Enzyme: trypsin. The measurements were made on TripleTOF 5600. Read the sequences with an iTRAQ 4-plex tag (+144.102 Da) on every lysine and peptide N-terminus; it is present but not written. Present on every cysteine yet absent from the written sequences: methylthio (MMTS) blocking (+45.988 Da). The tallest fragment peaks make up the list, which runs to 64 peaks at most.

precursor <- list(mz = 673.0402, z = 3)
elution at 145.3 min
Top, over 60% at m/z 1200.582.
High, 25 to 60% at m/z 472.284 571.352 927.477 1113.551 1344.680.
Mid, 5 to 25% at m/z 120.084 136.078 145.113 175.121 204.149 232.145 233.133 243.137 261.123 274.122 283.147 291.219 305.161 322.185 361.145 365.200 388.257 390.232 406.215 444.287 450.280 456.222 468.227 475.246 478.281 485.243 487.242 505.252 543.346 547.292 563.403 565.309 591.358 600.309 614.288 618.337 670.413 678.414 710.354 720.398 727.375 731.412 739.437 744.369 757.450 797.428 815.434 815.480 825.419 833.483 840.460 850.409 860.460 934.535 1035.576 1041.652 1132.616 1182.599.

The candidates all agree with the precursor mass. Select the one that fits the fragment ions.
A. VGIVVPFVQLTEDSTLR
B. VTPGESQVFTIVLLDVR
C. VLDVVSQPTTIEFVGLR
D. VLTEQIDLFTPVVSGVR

C (VLDVVSQPTTIEFVGLR). Matched b and y ions per candidate: 1 for A, 1 for B, 12 for C and 1 for D.

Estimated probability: 0.99
Peak identities: 175.121 y1, 444.287 y4, 591.358 y5, 720.398 y6, 833.483 y7, 934.535 y8, 1035.576 y9, 1132.616 y10, 472.284 b3, 571.352 b4, 670.413 b5, 757.450 b6, 815.480 y7-H2O, 739.437 b6-H2O